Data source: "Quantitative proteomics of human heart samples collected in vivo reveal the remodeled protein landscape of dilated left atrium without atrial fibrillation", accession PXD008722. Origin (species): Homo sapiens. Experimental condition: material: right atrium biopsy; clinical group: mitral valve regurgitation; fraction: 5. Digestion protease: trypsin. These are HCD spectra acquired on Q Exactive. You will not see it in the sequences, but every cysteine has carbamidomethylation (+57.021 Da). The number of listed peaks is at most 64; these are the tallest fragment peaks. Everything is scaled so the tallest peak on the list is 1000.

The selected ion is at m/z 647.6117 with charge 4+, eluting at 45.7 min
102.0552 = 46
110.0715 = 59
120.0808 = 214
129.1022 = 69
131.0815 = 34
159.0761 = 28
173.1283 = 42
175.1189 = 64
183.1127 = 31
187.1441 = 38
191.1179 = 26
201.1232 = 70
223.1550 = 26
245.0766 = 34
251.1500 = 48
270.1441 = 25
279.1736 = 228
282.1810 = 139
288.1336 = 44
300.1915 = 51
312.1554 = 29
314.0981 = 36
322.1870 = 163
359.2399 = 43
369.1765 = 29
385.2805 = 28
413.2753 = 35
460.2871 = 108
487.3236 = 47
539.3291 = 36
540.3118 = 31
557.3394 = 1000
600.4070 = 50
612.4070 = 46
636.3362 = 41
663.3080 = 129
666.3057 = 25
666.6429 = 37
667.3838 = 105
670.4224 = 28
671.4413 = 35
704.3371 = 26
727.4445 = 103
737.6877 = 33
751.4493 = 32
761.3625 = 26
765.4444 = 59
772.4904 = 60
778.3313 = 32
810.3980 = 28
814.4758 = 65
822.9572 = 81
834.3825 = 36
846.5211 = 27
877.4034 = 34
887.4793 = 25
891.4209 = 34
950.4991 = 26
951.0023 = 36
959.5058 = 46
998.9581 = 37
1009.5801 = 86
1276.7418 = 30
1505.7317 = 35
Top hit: VTVIKAPHYPGIGPVDESGIPTAIR
Confidence: very high
Elemental formula: C118H191N31O34
Theoretical neutral mass: 2586.4170 Da
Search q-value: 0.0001
Measured neutral mass: 2586.418 Da
Peak labels: 102.0552 immonium E; 110.0715 immonium H; 173.1283 a2; 175.1189 y1; 183.1127 b2-H2O; 201.1232 b2; 245.0766 int DE; 270.1441 int PTA; 279.1736 y5^2; 282.1810 b3-H2O; 300.1915 b3; 312.1554 int PVD; 359.2399 y3; 369.1765 int GPVD; 385.2805 a4; 413.2753 b4; 460.2871 y4; 539.3291 y5-H2O; 540.3118 y5-NH3; 557.3394 y5; 612.4070 b6; 667.3838 b13^2; 670.4224 y6; 727.4445 y7; 765.4444 b15^2; 814.4758 y8; 822.9572 b16^2; 846.5211 b8; 887.4793 b17^2; 950.4991 b19-H2O^2; 951.0023 b19-H2O^2 isotope; 959.5058 b19^2; 1009.5801 b9; 1276.7418 b12